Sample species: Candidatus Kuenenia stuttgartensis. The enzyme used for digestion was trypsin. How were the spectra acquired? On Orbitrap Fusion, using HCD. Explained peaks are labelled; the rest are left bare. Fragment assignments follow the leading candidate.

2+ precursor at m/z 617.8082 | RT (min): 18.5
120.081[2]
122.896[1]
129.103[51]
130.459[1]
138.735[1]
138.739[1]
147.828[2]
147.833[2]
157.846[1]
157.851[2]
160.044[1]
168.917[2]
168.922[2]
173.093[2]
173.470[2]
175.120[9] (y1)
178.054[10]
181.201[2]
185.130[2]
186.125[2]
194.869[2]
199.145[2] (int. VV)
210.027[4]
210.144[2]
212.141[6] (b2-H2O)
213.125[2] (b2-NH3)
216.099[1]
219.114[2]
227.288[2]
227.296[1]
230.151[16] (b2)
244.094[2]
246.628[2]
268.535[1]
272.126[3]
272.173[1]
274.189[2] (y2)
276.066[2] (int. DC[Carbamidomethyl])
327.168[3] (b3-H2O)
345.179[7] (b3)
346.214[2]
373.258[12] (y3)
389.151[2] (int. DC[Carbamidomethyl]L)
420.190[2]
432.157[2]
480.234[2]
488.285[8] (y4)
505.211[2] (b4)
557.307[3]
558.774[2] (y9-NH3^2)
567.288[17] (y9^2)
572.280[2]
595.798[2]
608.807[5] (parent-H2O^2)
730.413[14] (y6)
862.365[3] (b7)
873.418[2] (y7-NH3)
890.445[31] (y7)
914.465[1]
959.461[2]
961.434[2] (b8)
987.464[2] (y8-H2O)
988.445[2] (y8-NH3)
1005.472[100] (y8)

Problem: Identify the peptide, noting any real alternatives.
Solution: TKDC[Carbamidomethyl]LEDVVR [near certain, 99%]

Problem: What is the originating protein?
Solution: Uncharacterized protein (KSMBR1_3560, Q1Q3W8, Kuenenia stuttgartiensis), residues 461 to 470 (shared; other genes: 1).